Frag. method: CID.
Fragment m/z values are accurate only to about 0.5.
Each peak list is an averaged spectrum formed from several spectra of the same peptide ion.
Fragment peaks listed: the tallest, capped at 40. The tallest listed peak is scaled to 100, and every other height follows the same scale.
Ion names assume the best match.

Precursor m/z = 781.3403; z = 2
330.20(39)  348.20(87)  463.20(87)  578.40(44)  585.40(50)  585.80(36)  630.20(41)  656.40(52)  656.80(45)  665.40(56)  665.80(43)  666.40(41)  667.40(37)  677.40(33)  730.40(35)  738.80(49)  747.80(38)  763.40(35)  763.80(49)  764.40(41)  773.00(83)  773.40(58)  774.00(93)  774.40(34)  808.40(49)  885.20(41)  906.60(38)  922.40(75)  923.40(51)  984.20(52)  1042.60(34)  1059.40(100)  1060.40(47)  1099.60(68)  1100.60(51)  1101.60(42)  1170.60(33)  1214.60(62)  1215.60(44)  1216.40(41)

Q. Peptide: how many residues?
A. 15 residues long.

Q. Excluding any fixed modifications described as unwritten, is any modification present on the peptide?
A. Negative.

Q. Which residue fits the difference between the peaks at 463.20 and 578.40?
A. The step is 115.20; aspartate (D) has residue mass 115.03 and matches it.

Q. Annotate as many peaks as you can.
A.
m/z 1059.40: y10
m/z 463.20: y5
m/z 348.20: y4
m/z 922.40: y9
m/z 1099.60: b10
m/z 1214.60: b11
m/z 665.40: y13^2
m/z 923.40: y9 iso1
m/z 1100.60: b10 iso1
m/z 808.40: y8
m/z 1060.40: y10 iso1
m/z 1215.60: b11 iso1
m/z 578.40: y6
m/z 885.20: b8
m/z 677.40: y7

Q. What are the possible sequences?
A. TMAAQHNMVDDGSGK
Posterior probability: 99%
Lower-ranked matches: nothing close